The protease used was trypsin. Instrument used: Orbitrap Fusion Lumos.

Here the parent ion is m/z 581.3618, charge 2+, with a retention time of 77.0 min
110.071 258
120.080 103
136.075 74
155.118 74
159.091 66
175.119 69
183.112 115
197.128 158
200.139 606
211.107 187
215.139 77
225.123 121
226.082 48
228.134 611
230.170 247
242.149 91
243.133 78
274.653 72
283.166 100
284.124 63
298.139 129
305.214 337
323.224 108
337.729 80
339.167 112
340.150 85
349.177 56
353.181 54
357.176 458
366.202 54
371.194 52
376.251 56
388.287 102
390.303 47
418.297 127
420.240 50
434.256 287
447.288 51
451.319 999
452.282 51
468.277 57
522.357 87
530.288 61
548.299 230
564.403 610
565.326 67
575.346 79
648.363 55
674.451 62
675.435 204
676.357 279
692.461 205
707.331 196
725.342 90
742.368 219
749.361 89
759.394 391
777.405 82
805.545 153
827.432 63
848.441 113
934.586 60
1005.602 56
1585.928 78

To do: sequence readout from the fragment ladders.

Precursor at m/z 581.3618 and 2+, hence neutral mass 1160.709 Da.

We read the y series from the C-terminus, starting from water plus a proton (19.018):
y1 451.319: +432.301 = K(+304.21)
y2 564.403: +113.084 = L/I
y3 692.461: +128.058 = Q
y4 805.545: +113.084 = L/I
y5 934.586: +129.041 = E
Intact peptide (MH+) less the final y ion: 227.13 = maybe A + R, or L/I + N, or Q + V; order not shown

From the N-terminus, the b series, with one proton (1.007) as its origin:
b2 228.134: +227.127 = maybe A + R, or L/I + N, or Q + V; order not shown
b3 357.176: +129.042 = E

Partial sequence: [227.127]ELQLK(+304.21). L is written for L/I.

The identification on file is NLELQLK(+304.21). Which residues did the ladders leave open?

NL accounts for the 227.127 gap (calc. 227.127).
The peptide's calculated mass is 1160.709 Da.

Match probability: 0.99
Labelled peaks: a2 (200.139); b2-NH3 (211.107); LE-CO internal (215.139); LE-H2O internal (225.123); b2 (228.134); LQ internal (242.149); LE internal (243.133); intact tag (305.214); b3-H2O (339.167); b3-NH3 (340.150); ELQ-H2O internal (353.181); b3 (357.176); ELQ internal (371.194); y1 (451.319); y2 (564.403); y3-H2O (674.451); y3-NH3 (675.435); y3 (692.461); y4 (805.545); y5 (934.586)